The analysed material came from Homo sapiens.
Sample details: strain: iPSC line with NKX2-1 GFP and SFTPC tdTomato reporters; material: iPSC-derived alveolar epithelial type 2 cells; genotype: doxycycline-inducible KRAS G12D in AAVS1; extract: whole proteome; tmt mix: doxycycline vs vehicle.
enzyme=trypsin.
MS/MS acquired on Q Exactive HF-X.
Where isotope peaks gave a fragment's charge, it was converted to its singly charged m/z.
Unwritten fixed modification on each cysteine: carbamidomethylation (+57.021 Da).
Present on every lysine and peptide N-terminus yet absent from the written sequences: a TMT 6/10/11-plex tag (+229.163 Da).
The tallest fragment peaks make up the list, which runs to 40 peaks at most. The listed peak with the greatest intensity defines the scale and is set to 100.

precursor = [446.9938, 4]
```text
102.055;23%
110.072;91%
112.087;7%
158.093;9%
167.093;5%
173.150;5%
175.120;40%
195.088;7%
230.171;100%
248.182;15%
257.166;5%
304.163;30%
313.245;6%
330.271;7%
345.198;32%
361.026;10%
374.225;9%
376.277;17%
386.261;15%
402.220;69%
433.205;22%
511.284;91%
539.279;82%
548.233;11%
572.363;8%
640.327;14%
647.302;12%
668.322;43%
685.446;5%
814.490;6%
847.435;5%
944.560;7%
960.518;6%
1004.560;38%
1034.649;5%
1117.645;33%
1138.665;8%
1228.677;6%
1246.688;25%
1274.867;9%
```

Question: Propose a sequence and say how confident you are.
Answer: N[Deamidated]GHEIKVDEER
Match probability: 0.99

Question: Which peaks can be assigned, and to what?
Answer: [(230.17, "intact tag"), (511.28, "a3"), (110.07, "imm H"), (539.28, "b3"), (402.22, "b2"), (668.32, "b4"), (175.12, "y1"), (1004.56, "y6"), (1117.65, "y7"), (345.20, "b1"), (304.16, "y2"), (1246.69, "y8"), (102.06, "imm E"), (433.21, "y3"), (640.33, "a4"), (647.30, "y5"), (548.23, "y4"), (158.09, "y1-NH3"), (374.23, "a2"), (572.36, "int KVD"), (1138.67, "b6"), (112.09, "imm R-NH3"), (195.09, "int GH"), (1228.68, "y8-H2O"), (685.45, "int IKVD"), (167.09, "int GH-CO")]